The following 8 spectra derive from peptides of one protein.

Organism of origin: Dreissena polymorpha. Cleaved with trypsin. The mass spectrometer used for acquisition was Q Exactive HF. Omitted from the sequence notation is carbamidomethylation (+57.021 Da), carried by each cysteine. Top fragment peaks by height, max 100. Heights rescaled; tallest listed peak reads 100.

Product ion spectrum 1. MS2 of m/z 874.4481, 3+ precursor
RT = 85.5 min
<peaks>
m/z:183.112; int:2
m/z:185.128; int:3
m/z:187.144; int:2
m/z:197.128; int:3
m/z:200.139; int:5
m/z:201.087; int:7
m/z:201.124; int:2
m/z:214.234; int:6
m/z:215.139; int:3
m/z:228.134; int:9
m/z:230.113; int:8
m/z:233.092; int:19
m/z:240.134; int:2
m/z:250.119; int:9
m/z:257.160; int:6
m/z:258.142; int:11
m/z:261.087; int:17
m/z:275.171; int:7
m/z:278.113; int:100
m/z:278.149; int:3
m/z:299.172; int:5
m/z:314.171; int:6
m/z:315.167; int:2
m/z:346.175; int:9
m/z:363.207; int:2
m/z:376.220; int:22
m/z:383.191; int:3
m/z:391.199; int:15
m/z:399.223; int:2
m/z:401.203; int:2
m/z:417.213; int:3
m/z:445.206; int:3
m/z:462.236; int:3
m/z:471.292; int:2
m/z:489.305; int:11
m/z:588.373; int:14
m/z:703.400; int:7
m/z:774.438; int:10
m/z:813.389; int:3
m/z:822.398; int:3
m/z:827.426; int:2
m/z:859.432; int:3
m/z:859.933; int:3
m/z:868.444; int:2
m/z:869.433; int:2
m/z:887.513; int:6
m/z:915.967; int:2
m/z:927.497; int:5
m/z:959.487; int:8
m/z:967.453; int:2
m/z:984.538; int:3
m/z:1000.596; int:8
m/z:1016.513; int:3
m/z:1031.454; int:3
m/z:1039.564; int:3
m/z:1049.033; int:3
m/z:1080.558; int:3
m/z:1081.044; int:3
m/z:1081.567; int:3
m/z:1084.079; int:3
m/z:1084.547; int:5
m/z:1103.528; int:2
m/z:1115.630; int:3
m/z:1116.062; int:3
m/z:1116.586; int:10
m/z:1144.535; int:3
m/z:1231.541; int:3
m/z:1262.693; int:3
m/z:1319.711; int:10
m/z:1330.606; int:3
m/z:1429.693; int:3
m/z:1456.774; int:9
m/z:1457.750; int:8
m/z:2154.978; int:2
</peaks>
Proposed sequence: YNIAELSINM[Oxidation]HGFDLLADVLTQK
Match probability: 0.99
Fragment assignments: 183.112 is int. LS-H2O, 185.128 is int. IA, 187.144 is int. LT-CO, 197.128 is int. LT-H2O, 200.139 is int. NI-CO, 201.087 is int. AE, 201.124 is int. LS, 215.139 is int. LT, 228.134 is int. NI, 230.113 is int. TQ, 250.119 is a2, 257.160 is y2-H2O, 258.142 is y2-NH3, 261.087 is b2-NH3, 275.171 is y2, 278.113 is b2, 299.172 is int. NIA, 314.171 is int. IAE, 315.167 is int. SIN, 363.207 is a3, 376.220 is y3, 391.199 is b3, 399.223 is int. LADV, 401.203 is int. AELS, 445.206 is b4-NH3, 462.236 is b4, 471.292 is y4-H2O, 489.305 is y4, 588.373 is y5, 703.400 is y6, 774.438 is y7, 859.432 is y15++, 859.933 is y15++ iso1, 868.444 is prec-H2O+++, 887.513 is y8, 915.967 is y16++, 927.497 is y17-CH4SO++, 959.487 is y17++, 1000.596 is y9, 1080.558 is y19++, 1084.079 is y20-CH4SO++, 1115.630 is y10, 1116.062 is y20++, 1262.693 is y11, 1319.711 is y12, 1456.774 is y13

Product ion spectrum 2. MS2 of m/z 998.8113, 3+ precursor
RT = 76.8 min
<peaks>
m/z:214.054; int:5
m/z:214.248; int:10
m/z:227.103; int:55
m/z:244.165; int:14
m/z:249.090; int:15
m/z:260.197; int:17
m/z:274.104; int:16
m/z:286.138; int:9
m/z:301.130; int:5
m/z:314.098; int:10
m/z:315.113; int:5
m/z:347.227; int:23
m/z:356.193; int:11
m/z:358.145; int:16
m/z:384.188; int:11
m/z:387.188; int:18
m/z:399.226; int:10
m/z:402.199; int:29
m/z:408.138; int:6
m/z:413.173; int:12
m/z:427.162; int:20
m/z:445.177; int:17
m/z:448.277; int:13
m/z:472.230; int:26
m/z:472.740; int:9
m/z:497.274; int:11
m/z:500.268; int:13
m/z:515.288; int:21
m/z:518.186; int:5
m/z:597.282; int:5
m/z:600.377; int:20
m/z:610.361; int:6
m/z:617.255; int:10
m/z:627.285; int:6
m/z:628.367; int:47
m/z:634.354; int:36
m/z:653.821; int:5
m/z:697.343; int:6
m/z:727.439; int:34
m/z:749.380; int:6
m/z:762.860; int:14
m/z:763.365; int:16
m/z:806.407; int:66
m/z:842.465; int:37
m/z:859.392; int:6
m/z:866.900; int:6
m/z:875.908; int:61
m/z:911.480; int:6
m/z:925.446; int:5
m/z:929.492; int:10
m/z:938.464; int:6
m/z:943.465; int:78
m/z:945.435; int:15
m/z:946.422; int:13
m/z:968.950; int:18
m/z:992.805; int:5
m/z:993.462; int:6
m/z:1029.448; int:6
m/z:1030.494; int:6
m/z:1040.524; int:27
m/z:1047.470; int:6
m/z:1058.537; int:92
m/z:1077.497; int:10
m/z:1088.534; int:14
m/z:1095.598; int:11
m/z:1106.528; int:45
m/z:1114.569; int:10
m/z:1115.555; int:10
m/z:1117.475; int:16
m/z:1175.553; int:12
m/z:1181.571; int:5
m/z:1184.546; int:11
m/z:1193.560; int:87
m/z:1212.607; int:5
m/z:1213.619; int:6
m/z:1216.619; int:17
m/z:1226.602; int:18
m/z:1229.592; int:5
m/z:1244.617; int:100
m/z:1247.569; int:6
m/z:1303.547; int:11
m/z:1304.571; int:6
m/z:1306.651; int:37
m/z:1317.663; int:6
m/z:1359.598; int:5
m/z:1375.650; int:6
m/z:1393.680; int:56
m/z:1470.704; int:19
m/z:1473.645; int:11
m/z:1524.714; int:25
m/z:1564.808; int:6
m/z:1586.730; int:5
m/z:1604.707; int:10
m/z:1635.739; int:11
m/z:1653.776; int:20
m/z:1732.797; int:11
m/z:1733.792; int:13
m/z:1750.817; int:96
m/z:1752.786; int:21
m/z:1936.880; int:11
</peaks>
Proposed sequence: KTGDLIVDSEWPEMSLSYHGDWTSLK
Match probability: 0.99
Fragment assignments: 227.103 is int. PE, 260.197 is y2, 274.104 is int. TGD, 286.138 is int. GDL, 301.130 is int. YH, 347.227 is y3, 358.145 is int. PEM, 384.188 is b4-H2O, 387.188 is int. TGDL, 399.226 is int. GDLI, 402.199 is b4, 445.177 is int. PEMS, 448.277 is y4, 472.230 is y8++, 497.274 is b5-H2O, 515.288 is b5, 518.186 is int. DSEW, 597.282 is y10++, 610.361 is b6-H2O, 628.367 is b6, 634.354 is y5, 653.821 is y11++, 697.343 is y12++, 727.439 is b7, 749.380 is y6, 762.860 is y13++, 763.365 is y13++ iso1, 806.407 is y7, 842.465 is b8, 866.900 is y15-H2O++, 875.908 is y15++, 911.480 is b9-H2O, 925.446 is y8-H2O, 929.492 is b9, 943.465 is y8, 968.950 is y16++, 992.805 is prec-H2O+++, 1040.524 is b10-H2O, 1058.537 is b10, 1106.528 is y9, 1175.553 is y10-H2O, 1193.560 is y10, 1216.619 is a11, 1226.602 is b11-H2O, 1244.617 is b11, 1306.651 is y11, 1359.598 is b24-NH3++, 1375.650 is y12-H2O, 1393.680 is y12, 1470.704 is b13, 1524.714 is y13, 1635.739 is y14-H2O, 1653.776 is y14, 1732.797 is y15-H2O, 1733.792 is y15-NH3, 1750.817 is y15, 1936.880 is y16

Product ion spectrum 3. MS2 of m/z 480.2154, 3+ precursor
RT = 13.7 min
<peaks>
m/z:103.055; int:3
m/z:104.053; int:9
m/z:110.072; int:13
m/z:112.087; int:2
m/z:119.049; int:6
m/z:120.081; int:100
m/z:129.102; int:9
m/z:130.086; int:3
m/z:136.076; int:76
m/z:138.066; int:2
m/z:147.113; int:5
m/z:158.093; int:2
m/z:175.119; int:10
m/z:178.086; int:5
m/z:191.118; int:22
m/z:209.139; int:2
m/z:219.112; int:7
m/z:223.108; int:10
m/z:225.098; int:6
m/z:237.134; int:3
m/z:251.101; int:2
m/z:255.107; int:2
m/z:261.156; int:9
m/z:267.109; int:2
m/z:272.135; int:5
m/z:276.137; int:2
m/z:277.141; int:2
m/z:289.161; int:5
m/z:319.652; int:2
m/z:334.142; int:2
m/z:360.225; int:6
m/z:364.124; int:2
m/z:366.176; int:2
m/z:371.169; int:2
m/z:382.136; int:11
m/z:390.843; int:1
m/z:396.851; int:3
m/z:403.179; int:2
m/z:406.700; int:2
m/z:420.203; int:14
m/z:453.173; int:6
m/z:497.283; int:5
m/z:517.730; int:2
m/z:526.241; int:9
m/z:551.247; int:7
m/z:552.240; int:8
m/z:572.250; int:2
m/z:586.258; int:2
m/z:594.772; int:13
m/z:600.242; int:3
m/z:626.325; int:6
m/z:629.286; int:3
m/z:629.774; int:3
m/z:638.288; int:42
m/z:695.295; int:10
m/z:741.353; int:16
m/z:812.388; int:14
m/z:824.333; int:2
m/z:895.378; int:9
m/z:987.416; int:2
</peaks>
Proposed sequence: YSHRAEGSMMNR
Match probability: 0.99
Fragment assignments: 104.053 is imm. M, 110.072 is imm. H, 112.087 is imm. R-NH3, 136.076 is imm. Y, 158.093 is y1-NH3, 175.119 is y1, 223.108 is a2, 225.098 is int. SH, 251.101 is b2, 272.135 is y2-NH3, 289.161 is y2, 396.851 is y10+++, 403.179 is y3-NH3, 420.203 is y3, 517.730 is y9-NH3++, 526.241 is y9++, 551.247 is y4, 586.258 is y10-NH3++, 594.772 is y10++, 629.286 is y11-H2O++, 629.774 is y11-NH3++, 638.288 is y11++, 695.295 is y6, 824.333 is y7, 895.378 is y8
Likely also present: FADEHVNK [z=2] - 147.113 is y1, 219.112 is b2, 261.156 is y2, 334.142 is b3, 360.225 is y3, 497.283 is y4, 600.242 is b5, 626.325 is y5, 741.353 is y6, 812.388 is y7

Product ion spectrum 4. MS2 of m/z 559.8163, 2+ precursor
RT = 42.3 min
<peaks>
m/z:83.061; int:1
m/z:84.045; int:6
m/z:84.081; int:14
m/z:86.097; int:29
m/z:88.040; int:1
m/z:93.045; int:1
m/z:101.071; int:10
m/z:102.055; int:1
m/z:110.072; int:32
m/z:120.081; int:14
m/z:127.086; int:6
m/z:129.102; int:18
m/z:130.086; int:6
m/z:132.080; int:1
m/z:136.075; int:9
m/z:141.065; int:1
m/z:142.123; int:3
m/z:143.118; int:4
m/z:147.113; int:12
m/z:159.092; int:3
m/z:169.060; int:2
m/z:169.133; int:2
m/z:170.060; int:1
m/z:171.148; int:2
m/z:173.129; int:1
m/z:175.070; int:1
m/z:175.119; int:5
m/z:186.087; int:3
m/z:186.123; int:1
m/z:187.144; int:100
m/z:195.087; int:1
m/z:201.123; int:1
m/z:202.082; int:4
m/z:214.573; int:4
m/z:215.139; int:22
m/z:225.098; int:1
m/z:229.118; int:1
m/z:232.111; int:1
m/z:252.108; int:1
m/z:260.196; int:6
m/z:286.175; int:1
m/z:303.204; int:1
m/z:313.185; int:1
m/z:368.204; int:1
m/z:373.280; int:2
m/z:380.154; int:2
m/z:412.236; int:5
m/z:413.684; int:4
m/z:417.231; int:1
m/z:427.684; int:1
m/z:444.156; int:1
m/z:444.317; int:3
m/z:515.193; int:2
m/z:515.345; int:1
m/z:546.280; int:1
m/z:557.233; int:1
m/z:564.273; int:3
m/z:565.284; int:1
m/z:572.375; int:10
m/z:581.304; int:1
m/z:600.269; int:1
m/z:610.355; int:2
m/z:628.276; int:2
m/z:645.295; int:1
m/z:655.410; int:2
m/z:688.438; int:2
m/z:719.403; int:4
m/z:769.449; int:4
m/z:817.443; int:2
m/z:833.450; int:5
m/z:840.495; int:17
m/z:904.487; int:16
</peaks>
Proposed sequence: TIANM[Oxidation]GAALIK
Match probability: 0.99
Fragment assignments: 84.081 is imm. K-NH3, 86.097 is imm. L/I, 129.102 is y1-H2O, 130.086 is y1-NH3, 147.113 is y1, 186.087 is int. AN, 187.144 is a2, 215.139 is b2, 260.196 is y2, 286.175 is b3, 313.185 is int. GAAL, 373.280 is y3, 417.231 is y8++, 444.317 is y4, 572.375 is y6, 655.410 is y7-CH4SO, 719.403 is y7, 769.449 is y8-CH4SO, 833.450 is y8, 840.495 is y9-CH4SO, 904.487 is y9

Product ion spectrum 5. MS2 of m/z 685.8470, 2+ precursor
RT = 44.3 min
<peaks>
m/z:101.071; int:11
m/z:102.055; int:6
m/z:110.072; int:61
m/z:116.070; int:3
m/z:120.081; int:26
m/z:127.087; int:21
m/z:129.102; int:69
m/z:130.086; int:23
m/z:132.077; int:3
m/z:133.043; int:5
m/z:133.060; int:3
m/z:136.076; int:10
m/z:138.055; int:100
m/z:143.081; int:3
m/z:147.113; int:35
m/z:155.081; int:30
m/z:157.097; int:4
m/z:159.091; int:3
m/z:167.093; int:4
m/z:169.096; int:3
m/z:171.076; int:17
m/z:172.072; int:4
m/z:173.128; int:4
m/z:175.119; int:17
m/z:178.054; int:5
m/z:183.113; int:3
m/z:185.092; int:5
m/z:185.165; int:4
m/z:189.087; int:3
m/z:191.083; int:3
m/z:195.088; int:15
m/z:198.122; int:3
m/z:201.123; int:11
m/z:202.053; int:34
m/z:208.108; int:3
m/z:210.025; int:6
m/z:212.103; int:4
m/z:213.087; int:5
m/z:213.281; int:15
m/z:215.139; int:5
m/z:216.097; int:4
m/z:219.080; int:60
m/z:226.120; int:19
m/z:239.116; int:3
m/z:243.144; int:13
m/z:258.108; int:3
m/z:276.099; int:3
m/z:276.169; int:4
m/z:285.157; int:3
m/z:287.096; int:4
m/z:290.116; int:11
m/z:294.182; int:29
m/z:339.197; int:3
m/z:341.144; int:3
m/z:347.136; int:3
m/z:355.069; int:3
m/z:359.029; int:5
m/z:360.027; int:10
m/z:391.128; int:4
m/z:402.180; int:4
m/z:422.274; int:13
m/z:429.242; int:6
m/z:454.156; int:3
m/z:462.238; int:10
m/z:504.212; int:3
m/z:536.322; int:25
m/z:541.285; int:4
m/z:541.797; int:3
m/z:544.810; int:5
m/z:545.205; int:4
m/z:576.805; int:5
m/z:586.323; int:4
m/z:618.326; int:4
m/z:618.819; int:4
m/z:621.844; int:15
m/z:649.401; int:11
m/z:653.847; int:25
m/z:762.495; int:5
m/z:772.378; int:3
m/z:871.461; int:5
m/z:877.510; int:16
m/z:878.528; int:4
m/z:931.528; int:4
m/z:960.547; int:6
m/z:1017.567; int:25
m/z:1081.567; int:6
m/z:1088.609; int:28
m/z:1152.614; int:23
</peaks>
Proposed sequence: AM[Oxidation]AGM[Oxidation]DLINKFK
Match probability: 0.99
Fragment assignments: 120.081 is imm. F, 129.102 is y1-H2O, 130.086 is y1-NH3, 147.113 is y1, 155.081 is b2-CH4SO, 191.083 is a2, 219.080 is b2, 226.120 is b3-CH4SO, 276.099 is int. M[Oxidation]AG, 276.169 is y2-H2O, 290.116 is b3, 294.182 is y2, 347.136 is b4, 391.128 is int. AGM[Oxidation]D, 422.274 is y3, 536.322 is y4, 541.285 is y9++, 544.810 is y10-CH4SO++, 545.205 is b6-CH4SO, 576.805 is y10++, 649.401 is y5, 653.847 is prec-CH4SO++, 762.495 is y6, 877.510 is y7, 960.547 is y8-CH4SO, 1017.567 is y9-CH4SO, 1081.567 is y9, 1088.609 is y10-CH4SO, 1152.614 is y10

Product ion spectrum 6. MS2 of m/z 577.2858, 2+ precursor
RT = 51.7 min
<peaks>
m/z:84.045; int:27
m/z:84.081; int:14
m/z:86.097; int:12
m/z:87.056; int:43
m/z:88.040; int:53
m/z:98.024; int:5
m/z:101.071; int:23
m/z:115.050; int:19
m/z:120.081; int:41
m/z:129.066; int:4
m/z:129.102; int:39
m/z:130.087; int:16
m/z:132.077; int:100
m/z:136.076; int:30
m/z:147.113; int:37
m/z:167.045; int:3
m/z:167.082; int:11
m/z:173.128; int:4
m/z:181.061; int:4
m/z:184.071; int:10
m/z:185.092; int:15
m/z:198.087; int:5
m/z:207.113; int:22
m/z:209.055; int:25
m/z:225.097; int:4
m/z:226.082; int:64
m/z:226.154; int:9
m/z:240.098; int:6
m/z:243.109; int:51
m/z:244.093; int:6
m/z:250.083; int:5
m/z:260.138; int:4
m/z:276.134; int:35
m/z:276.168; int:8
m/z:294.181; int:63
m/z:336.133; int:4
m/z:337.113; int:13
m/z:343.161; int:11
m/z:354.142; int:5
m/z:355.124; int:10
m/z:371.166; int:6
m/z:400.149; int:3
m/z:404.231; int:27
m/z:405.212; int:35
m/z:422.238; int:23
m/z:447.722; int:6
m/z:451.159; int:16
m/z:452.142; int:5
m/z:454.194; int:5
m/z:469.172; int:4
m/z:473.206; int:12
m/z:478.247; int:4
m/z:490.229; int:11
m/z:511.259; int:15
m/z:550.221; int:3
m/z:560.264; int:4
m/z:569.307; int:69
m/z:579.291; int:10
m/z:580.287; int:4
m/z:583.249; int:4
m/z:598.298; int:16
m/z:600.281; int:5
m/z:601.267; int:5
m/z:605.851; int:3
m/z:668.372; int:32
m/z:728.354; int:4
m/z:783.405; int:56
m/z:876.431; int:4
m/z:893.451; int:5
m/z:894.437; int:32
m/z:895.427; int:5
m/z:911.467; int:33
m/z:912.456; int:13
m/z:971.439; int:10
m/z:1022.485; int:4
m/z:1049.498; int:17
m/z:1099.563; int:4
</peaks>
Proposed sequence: NQQDVFQFK
Match probability: 0.99
Fragment assignments: 84.045 is imm. Q-NH3, 84.081 is imm. K-NH3, 87.056 is a1, 88.040 is imm. D, 101.071 is imm. Q, 120.081 is imm. F, 129.102 is y1-H2O, 130.087 is y1-NH3, 147.113 is y1, 225.097 is b2-H2O, 226.082 is b2-NH3, 243.109 is b2, 244.093 is int. QD, 276.134 is int. FQ, 276.168 is y2-H2O, 294.181 is y2, 343.161 is int. QDV, 354.142 is b3-NH3, 371.166 is b3, 404.231 is y3-H2O, 405.212 is y3-NH3, 422.238 is y3, 447.722 is y7-NH3++, 469.172 is b4-NH3, 490.229 is int. QDVF, 511.259 is y8-H2O++, 569.307 is y4, 668.372 is y5, 783.405 is y6, 893.451 is y7-H2O, 894.437 is y7-NH3, 911.467 is y7, 1022.485 is y8-NH3

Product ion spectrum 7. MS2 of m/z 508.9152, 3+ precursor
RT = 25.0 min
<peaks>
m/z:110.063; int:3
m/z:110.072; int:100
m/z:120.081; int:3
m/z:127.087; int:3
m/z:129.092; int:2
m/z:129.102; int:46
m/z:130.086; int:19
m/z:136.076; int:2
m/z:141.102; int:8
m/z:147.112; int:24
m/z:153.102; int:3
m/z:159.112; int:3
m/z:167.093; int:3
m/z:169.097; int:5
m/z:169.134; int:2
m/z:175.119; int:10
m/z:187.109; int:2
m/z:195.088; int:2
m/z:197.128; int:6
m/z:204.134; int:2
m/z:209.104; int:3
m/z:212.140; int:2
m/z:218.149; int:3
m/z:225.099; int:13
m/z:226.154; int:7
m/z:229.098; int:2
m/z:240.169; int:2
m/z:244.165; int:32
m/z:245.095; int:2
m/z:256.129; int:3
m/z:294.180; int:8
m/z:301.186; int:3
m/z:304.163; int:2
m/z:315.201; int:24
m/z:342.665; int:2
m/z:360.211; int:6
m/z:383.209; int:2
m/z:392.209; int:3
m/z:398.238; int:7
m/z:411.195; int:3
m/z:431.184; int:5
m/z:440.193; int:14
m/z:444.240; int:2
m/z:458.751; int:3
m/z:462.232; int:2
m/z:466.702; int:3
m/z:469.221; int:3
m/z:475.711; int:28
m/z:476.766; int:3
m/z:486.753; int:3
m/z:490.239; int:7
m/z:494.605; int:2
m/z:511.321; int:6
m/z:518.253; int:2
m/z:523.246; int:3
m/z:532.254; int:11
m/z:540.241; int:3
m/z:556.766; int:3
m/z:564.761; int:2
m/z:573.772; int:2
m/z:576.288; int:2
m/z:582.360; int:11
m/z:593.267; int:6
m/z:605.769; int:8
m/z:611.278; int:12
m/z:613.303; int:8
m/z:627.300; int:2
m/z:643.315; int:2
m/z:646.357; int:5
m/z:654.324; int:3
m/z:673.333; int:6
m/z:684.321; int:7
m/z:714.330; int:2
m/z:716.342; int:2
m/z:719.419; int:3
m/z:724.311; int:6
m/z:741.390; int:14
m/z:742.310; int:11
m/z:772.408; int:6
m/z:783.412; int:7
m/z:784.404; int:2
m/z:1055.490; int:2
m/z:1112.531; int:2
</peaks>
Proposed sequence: HSSVEAMHAIM[Oxidation]PAK
Match probability: 0.99
Fragment assignments: 110.072 is imm. H, 129.102 is y1-H2O, 130.086 is y1-NH3, 141.102 is int. PA-CO, 147.112 is y1, 159.112 is int. SV-CO, 169.097 is int. PA, 187.109 is int. SV, 209.104 is int. HA, 218.149 is y2, 225.099 is b2, 245.095 is int. M[Oxidation]P, 315.201 is y3, 360.211 is y7-CH4SO++, 392.209 is y7++, 398.238 is y4-CH4SO, 411.195 is b4, 431.184 is b8-H2O++, 440.193 is b8++, 462.232 is y4, 466.702 is b9-H2O++, 469.221 is int. HAIM[Oxidation], 475.711 is b9++, 511.321 is y5-CH4SO, 523.246 is b10-H2O++, 532.254 is b10++, 540.241 is b5, 582.360 is y6-CH4SO, 593.267 is b6-H2O, 605.769 is b11++, 611.278 is b6, 646.357 is y6, 719.419 is y7-CH4SO, 724.311 is b7-H2O, 742.310 is b7, 783.412 is y7

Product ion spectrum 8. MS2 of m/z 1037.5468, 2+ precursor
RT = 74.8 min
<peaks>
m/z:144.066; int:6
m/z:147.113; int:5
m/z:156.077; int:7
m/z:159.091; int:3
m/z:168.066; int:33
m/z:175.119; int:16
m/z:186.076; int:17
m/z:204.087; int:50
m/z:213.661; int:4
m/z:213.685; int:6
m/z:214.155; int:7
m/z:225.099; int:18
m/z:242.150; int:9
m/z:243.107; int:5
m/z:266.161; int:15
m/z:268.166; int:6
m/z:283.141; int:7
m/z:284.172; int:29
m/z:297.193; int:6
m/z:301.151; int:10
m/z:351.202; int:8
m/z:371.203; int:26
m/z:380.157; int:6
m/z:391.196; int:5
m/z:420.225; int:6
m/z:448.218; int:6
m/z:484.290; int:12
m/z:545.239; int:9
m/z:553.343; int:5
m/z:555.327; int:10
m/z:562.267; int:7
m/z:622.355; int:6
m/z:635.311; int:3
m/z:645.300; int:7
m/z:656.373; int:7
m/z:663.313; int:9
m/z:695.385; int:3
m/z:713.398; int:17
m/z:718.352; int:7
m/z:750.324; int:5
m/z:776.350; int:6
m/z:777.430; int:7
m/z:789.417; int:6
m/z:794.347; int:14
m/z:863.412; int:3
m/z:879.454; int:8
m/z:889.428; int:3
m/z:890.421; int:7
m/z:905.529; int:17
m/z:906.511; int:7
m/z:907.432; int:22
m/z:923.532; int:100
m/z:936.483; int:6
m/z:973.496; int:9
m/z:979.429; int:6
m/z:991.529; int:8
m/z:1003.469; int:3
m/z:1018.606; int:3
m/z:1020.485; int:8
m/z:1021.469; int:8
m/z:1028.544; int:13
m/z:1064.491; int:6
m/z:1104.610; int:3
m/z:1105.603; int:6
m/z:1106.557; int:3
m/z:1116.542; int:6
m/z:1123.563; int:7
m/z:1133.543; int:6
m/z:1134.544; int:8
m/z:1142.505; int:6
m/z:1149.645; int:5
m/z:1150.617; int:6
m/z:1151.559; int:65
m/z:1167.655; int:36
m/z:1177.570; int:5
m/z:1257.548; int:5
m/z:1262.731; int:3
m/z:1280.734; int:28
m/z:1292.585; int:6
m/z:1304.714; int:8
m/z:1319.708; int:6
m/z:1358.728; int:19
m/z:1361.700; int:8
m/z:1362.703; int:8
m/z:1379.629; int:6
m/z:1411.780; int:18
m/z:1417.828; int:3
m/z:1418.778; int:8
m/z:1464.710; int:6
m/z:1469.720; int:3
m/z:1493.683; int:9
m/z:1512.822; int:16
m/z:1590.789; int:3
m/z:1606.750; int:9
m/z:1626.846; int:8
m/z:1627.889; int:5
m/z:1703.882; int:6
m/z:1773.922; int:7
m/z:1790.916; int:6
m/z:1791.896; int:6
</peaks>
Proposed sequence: KGDFNTMLMLPLGTALSHK
Match probability: 0.99
Fragment assignments: 147.113 is y1, 225.099 is int. SH, 266.161 is y2-H2O, 268.166 is int. PLG, 283.141 is b3-H2O, 284.172 is y2, 301.151 is b3, 371.203 is y3, 420.225 is a4, 448.218 is b4, 484.290 is y4, 545.239 is b5-NH3, 555.327 is y5, 562.267 is b5, 635.311 is a6, 645.300 is b6-H2O, 656.373 is y6, 663.313 is b6, 695.385 is y7-H2O, 713.398 is y7, 794.347 is b7, 889.428 is b8-H2O, 905.529 is y9-H2O, 906.511 is y9-NH3, 907.432 is b8, 923.532 is y9, 936.483 is y17-NH3++, 973.496 is y18++, 1018.606 is y10-H2O, 1028.544 is prec-H2O++, 1123.563 is a10, 1133.543 is b10-H2O, 1134.544 is b10-NH3, 1149.645 is y11-H2O, 1150.617 is y11-NH3, 1151.559 is b10, 1167.655 is y11, 1262.731 is y12-H2O, 1280.734 is y12, 1361.700 is b12, 1362.703 is b12 iso1, 1411.780 is y13, 1512.822 is y14, 1590.789 is b15, 1703.882 is b16, 1773.922 is y16, 1790.916 is b17

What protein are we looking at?
Vitellogenin domain-containing protein (DPMN_192633, A0A9D4BFA6).